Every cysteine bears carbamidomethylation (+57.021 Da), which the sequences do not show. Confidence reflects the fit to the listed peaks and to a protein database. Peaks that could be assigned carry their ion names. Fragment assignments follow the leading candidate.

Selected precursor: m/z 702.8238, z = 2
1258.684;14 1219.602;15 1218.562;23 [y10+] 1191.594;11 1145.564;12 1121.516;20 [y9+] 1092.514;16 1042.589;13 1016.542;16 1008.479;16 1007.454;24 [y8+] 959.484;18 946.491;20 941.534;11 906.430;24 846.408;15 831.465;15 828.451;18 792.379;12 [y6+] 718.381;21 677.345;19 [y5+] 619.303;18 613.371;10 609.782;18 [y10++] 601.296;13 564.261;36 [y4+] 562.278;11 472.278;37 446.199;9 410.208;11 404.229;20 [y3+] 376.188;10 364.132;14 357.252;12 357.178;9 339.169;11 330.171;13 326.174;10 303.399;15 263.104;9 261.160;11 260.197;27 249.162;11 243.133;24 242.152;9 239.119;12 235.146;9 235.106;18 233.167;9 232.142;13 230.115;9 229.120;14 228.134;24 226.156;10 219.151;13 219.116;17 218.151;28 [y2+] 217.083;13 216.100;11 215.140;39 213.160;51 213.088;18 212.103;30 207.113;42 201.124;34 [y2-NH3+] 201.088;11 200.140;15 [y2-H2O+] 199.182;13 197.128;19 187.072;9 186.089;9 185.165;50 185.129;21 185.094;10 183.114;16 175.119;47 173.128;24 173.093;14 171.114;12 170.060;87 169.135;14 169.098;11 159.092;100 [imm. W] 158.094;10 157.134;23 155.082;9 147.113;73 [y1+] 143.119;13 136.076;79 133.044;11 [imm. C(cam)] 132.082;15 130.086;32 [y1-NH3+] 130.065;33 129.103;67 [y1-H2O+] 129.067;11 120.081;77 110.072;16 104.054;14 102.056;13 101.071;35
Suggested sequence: WPNTNDICWAK
Reliability: 99%
Modified residues: only the fixed ones | Elemental formula: C63H89N17O18S | Precursor mass error: +2.7 ppm | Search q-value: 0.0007 | Precursor neutral mass: 1403.633 Da | Residues the ladder does not order: T4-N5

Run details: The study covers Homo sapiens and Mus musculus. The proteins had been digested by trypsin. Dissociation method: HCD.